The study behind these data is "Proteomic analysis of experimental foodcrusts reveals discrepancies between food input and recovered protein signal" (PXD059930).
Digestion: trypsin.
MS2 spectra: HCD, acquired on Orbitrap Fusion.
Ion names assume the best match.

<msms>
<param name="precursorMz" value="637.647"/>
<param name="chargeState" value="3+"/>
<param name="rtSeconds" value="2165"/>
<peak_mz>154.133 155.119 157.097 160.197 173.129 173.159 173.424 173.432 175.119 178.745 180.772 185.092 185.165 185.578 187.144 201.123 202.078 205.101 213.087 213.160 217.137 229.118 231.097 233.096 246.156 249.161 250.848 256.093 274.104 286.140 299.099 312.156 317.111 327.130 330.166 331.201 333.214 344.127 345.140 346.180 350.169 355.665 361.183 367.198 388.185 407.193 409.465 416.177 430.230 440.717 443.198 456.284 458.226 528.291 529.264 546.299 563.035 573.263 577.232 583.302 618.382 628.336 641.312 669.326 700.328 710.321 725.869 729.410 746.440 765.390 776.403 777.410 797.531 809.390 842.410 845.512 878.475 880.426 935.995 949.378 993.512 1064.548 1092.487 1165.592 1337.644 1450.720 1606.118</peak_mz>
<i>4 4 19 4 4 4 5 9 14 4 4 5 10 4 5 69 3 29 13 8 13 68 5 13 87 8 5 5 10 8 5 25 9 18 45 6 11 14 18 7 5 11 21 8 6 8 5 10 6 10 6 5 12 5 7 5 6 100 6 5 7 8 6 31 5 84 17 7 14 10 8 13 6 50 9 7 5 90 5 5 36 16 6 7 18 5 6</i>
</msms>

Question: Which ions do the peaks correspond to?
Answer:
- y5+, 573.263
- y8+, 880.426
- y2+, 246.156
- y6+, 710.321
- a2+, 201.123
- b2+, 229.118
- y7+, 809.390
- b3+, 330.166
- y9+, 993.512
- y13++, 669.326
- internal TM-CO, 205.101
- b3-H2O+, 312.156
- y3+, 361.183
- internal GDTA, 345.140
- y13+, 1337.644
- y14++, 725.869
- y10+, 1064.548
- y1+, 175.119
- internal PD, 213.087
- internal TM, 233.096
- y6++, 355.665
- y8++, 440.717
- internal GDT, 274.104
- internal LGD, 286.140
- internal TML, 346.180
- y11+, 1165.592
- b4-H2O+, 443.198
- y14+, 1450.720
- internal PD-CO, 185.092
- y11++, 583.302
- internal GDT-H2O, 256.093
- internal ET, 231.097

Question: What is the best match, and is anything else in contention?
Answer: VETMLGDTAIAVHPDDAR
Conf.: 0.99